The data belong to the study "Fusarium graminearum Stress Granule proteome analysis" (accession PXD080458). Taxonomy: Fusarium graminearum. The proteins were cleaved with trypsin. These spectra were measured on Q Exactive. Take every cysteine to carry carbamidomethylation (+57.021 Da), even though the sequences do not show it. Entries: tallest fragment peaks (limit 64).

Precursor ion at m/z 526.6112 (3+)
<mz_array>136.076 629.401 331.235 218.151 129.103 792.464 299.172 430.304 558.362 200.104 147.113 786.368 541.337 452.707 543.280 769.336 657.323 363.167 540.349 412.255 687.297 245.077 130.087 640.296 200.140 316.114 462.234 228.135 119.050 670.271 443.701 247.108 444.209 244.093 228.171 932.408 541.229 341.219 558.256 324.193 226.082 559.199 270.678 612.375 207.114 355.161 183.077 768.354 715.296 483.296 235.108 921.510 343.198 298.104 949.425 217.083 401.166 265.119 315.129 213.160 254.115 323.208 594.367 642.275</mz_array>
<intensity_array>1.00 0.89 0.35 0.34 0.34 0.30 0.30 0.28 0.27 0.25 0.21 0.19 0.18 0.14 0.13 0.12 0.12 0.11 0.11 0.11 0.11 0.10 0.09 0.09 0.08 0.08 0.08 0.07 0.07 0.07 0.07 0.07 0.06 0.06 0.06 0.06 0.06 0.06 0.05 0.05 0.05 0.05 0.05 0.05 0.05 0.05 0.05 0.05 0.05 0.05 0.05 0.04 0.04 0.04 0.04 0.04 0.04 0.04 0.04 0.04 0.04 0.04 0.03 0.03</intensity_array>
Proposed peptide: VKDEANEYAQVLAK
P(correct): 99%
Elemental formula: C69H112N18O24 | Theoretical neutral mass: 1576.8097 Da | Neutral mass: 1576.812 Da | Order taken from the database: V1-K2, E4-A5
Explained peaks: 136.076 Imm-Y; 629.401 y6; 331.235 y3; 218.151 y2; 129.103 y1-H2O; 792.464 y7; 299.172 int. AQV; 430.304 y4; 558.362 y5; 200.104 int. AQ; 147.113 y1; 786.368 b7; 541.337 y5-NH3; 543.280 b5; 769.336 b7-NH3; 657.323 b6; 363.167 int. YAQ; 412.255 int. AQVL; 245.077 int. DE; 130.087 y1-NH3; 640.296 b6-NH3; 200.140 y2-H2O; 316.114 int. DEA; 462.234 int. YAQV; 228.135 int. QV; 444.209 int. KDEA; 244.093 int. NE; 228.171 b2; 932.408 b8-NH3; 341.219 int. QVL; 226.082 int. NE-H2O; 612.375 y6-NH3; 207.114 int. YA-CO; 768.354 b7-H2O; 235.108 int. YA; 921.510 y8; 343.198 b3; 298.104 int. DEA-H2O; 949.425 b8; 217.083 int. DE-CO; 315.129 int. EAN; 213.160 int. VL